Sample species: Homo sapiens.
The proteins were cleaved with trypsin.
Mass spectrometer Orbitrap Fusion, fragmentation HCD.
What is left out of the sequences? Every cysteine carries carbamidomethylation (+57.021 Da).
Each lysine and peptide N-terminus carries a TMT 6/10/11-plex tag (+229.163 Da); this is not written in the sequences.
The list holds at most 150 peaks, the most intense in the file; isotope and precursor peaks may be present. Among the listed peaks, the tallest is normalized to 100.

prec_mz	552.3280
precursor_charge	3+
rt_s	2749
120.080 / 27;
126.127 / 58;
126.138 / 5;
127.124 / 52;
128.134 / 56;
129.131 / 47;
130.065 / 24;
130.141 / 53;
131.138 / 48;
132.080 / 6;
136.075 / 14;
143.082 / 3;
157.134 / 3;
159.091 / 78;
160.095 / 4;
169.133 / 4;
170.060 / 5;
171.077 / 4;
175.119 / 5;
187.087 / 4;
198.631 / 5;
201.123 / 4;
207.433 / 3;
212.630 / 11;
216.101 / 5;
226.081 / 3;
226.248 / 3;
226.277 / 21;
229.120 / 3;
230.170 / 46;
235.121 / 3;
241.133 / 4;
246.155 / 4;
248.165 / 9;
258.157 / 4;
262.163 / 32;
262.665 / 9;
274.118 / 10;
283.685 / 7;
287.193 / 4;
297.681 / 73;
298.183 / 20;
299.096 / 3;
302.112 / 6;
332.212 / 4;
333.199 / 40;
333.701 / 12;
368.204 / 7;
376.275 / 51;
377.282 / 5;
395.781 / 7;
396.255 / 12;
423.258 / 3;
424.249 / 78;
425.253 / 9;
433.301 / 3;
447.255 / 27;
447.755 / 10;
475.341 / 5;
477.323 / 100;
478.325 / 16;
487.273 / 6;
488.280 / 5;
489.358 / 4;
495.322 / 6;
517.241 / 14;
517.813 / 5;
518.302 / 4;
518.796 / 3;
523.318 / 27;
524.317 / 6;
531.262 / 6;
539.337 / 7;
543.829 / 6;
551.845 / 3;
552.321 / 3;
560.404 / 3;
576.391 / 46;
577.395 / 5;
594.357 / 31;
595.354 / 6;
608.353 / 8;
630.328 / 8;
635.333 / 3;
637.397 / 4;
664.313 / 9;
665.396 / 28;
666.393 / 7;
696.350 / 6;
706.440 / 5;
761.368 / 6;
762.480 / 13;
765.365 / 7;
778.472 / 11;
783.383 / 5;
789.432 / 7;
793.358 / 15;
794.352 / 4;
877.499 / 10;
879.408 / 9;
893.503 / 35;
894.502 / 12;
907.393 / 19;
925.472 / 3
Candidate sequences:
1. GHVAALDWVTK	very high
Modified residues: only the fixed ones
Calculated mass: 1653.9608 Da
Error: +0.8 ppm
Matched intensity: 76%
Bonds covered: 10 of 10
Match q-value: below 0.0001
Source protein: WD repeat-containing protein 46 (WDR46, O15213)
Residues: 217-227
Assigned peaks: 376.275 -> y1, 477.323 -> y2, 576.391 -> y3, 762.480 -> y4, 877.499 -> y5, 287.193 -> b1, 424.249 -> b2, 212.630 -> b2 2+, 523.318 -> b3, 262.163 -> b3 2+, 594.357 -> b4, 297.681 -> b4 2+, 665.396 -> b5, 333.199 -> b5 2+, 778.472 -> b6, 893.503 -> b7, 447.255 -> b7 2+, 396.255 -> a2, 495.322 -> a3, 637.397 -> a5, 143.082 -> int. AA, 201.123 -> int. VT, 229.120 -> int. LD, 274.118 -> int. DW-CO, 302.112 -> int. DW, 159.091 -> immonium W, 230.170 -> tag ion, 126.127 -> tag reporter, 127.124 -> tag reporter, 128.134 -> tag reporter, 129.131 -> tag reporter, 130.141 -> tag reporter, 131.138 -> tag reporter, 160.095 -> immonium W M+1, 262.665 -> b3 2+ M+1, 298.183 -> b4 2+ M+1, 333.701 -> b5 2+ M+1, 377.282 -> y1 M+1, 425.253 -> b2 M+1, 447.755 -> b7 2+ M+1, 478.325 -> y2 M+1, 524.317 -> b3 M+1, 577.395 -> y3 M+1, 666.393 -> b5 M+1, 894.502 -> b7 M+1